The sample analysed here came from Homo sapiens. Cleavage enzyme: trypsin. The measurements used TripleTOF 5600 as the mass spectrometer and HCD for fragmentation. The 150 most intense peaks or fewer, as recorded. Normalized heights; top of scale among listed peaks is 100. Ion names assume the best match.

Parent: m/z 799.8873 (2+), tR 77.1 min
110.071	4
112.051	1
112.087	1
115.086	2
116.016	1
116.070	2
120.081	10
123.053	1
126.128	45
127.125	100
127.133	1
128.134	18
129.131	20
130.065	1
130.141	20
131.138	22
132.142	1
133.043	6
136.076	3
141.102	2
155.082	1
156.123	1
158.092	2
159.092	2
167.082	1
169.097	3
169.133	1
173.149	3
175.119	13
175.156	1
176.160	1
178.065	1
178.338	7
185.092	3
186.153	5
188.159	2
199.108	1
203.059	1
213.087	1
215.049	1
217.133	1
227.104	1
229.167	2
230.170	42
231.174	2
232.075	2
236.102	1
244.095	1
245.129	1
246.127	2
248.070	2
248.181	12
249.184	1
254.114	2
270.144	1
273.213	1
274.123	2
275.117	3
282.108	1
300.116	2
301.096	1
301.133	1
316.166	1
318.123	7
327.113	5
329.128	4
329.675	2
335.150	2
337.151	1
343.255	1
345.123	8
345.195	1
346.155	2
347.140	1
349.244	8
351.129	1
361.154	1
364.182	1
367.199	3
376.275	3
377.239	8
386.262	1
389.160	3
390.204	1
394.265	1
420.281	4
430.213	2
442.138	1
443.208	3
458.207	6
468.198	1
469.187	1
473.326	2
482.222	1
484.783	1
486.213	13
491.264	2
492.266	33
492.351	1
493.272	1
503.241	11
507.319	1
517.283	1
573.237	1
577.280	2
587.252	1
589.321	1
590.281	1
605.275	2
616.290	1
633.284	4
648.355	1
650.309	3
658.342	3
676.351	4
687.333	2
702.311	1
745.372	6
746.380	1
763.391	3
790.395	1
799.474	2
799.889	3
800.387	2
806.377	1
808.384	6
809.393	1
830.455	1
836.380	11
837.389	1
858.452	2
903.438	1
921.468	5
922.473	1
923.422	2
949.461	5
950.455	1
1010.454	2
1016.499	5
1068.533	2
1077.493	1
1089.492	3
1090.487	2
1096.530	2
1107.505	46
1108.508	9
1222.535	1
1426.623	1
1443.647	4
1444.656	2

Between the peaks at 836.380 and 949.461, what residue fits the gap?
Here the gap is 113.081, a match for leucine or isoleucine (L/I) with its residue mass of 113.084.

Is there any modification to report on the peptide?
The answer is yes: a TMT 6/10/11-plex tag on the N-terminus, carbamidomethylation on C5 and carbamidomethylation on C10.

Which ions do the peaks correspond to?
175.119 = y1 +R, 335.150 = y2 +C(cam), 503.241 = y4 +PA, 650.309 = y5 +F, 763.391 = y6 +L, 923.422 = y7 +C(cam), 1010.454 = y8 +S, 1107.505 = y9 +P, 1222.535 = y10 +D, 377.239 = b1 +(tmt)-F, 492.266 = b2 +D, 589.321 = b3 +P, 676.351 = b4 +S, 836.380 = b5 +C(cam), 949.461 = b6 +L, 1096.530 = b7 +F, 158.092 = y1-NH3, 318.123 = y2-NH3, 389.160 = y3-NH3, 486.213 = y4-NH3, 633.284 = y5-NH3, 1089.492 = y9-H2O, 658.342 = b4-H2O, 349.244 = a1, 648.355 = a4, 808.384 = a5, 921.468 = a6, 1068.533 = a7, 799.889 = p(2+), 141.102 = internal PA-CO, 167.082 = internal PS-H2O, 169.097 = internal PA, 185.092 = internal PS, 213.087 = internal DP, 217.133 = internal FP-CO, 232.075 = internal AC(cam), 245.129 = internal FP, 246.127 = internal C(cam)L-CO, 248.070 = internal SC(cam), 274.123 = internal C(cam)L, 282.108 = internal DPS-H2O, 300.116 = internal DPS, 316.166 = internal FPA, 327.113 = internal PSC(cam)-H2O, 329.128 = internal PAC(cam), 345.123 = internal PSC(cam), 361.154 = internal SC(cam)L, 458.207 = internal PSC(cam)L, 605.275 = internal PSC(cam)LF, 112.087 = imm R-NH3, 120.081 = imm F, 133.043 = imm C(cam), 230.170 = tag ion, 126.128 = reporter, 127.125 = reporter, 127.133 = reporter, 128.134 = reporter, 129.131 = reporter, 130.141 = reporter, 131.138 = reporter, 132.142 = reporter 13C, 231.174 = tag ion 13C, 493.272 = b2 13C, 800.387 = p(2+) 13C, 809.393 = a5 13C, 837.389 = b5 13C, 922.473 = a6 13C, 1090.487 = y9-H2O 13C, 1108.508 = y9 13C

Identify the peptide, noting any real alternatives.
(tmt)-FDPSC(cam)LFPAC(cam)R, probability 0.99

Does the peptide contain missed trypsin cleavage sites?
None were missed.

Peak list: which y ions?
y1, y2, y4, y5, y6, y7, y8, y9 and y10.